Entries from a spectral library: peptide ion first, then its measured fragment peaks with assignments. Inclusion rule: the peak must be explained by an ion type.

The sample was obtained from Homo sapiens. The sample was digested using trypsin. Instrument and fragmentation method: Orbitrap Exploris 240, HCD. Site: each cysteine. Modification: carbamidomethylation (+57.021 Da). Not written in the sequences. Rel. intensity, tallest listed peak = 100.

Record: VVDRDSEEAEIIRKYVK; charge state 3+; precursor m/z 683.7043
{102.055, 17} immonium E
{129.102, 100} y1-H2O
{130.086, 30} y1-NH3
{136.076, 25} immonium Y
{147.113, 34} y1
{171.149, 16} a2
{246.181, 7} y2
{460.307, 8} y7++
{585.302, 6} b5
{677.702, 18} parent-H2O+++
{678.031, 28} parent-NH3+++
{693.451, 5} y5
{801.376, 10} b7
{806.524, 10} y6
{820.936, 13} b14++
{821.435, 17} b14++ M+1
{893.462, 7} b15-H2O++
{893.958, 9} b15-NH3++
{902.459, 18} b15++
{919.609, 6} y7
{930.409, 15} b8
{943.484, 6} b16-NH3++
{951.996, 23} b16++
{952.502, 30} b16++ M+1
{1001.463, 8} b9
{1048.656, 5} y8
{1130.495, 11} b10
Certainty: 0.99

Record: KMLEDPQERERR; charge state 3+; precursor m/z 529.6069
{101.107, 4} a1
{104.054, 4} immonium M
{112.087, 5} immonium R-NH3
{157.109, 7} y1-H2O
{175.119, 51} y1
{243.116, 4} b2-NH3
{260.143, 4} b2
{308.687, 4} y4++
{476.756, 20} y7-H2O++
{477.250, 32} y7-NH3++
{485.761, 100} y7++
{523.934, 8} parent-NH3+++
{600.275, 3} b5-NH3
{607.798, 9} y9++
{617.290, 11} b5
{655.338, 5} y10-H2O++
{655.826, 12} y10-NH3++
{664.337, 31} y10++
{720.854, 5} y11-H2O++
{721.344, 12} y11-NH3++
{729.855, 28} y11++
{796.404, 8} int. PQERER
Certainty: 0.99

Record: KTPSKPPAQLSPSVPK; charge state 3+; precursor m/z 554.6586
{101.071, 2} immonium Q
{101.108, 3} a1
{129.102, 100} y1-H2O
{130.086, 3} y1-NH3
{147.112, 10} y1
{199.108, 2} b4-NH3++
{212.139, 5} b2-H2O
{226.154, 8} y2-H2O
{230.150, 6} b2
{244.165, 38} y2
{266.150, 2} int. PPA
{313.187, 8} int. PSK
{478.277, 3} y14+++
{478.609, 4} y14+++ M+1
{507.290, 3} int. PSKPP
{512.296, 2} y10++
{527.319, 4} y5
{560.820, 18} y11++
{594.321, 3} int. PPAQLS
{614.345, 4} y6
{624.866, 2} y12++
{716.910, 12} y14++
{767.436, 2} y15++
{1023.579, 6} y10
{1120.633, 20} y11
Certainty: 0.99

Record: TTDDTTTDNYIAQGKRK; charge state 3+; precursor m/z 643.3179
{129.102, 30} y1-H2O
{130.086, 100} y1-NH3
{136.076, 18} immonium Y
{147.113, 14} y1
{175.107, 70} a2
{185.092, 52} b2-H2O
{203.102, 46} b2
{231.062, 11} int. DD
{300.117, 14} b3-H2O
{433.157, 11} b4
{488.328, 24} y4
{539.315, 10} y9++
{539.811, 12} y9++ M+1
{616.386, 13} y5
{647.349, 21} y11++
{687.422, 43} y6
{697.872, 17} y12++
{748.391, 30} y13++
{796.910, 11} y14-H2O++
{797.396, 11} y14-NH3++
{800.505, 18} y7
{805.913, 13} y14++
{806.410, 20} y14++ M+1
{863.423, 42} y15++
{963.564, 15} y8
{1077.603, 15} y9
{1192.640, 19} y10
{1293.667, 11} y11
Certainty: 0.99

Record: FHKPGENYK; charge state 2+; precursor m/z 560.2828
{102.055, 8} immonium E
{110.071, 44} immonium H
{120.081, 12} immonium F
{129.102, 69} y1-H2O
{130.086, 7} y1-NH3
{136.076, 17} immonium Y
{147.113, 15} y1
{257.139, 32} a2
{266.161, 12} int. HK
{284.123, 5} int. PGE
{285.134, 100} b2
{310.175, 3} y2
{398.165, 7} int. PGEN
{413.228, 5} b3
{424.218, 6} y3
{486.745, 6} y8++
{689.324, 8} y6-H2O
{690.312, 9} y6-NH3
{707.334, 68} y6
{817.416, 6} y7-H2O
{835.430, 34} y7
Certainty: 0.99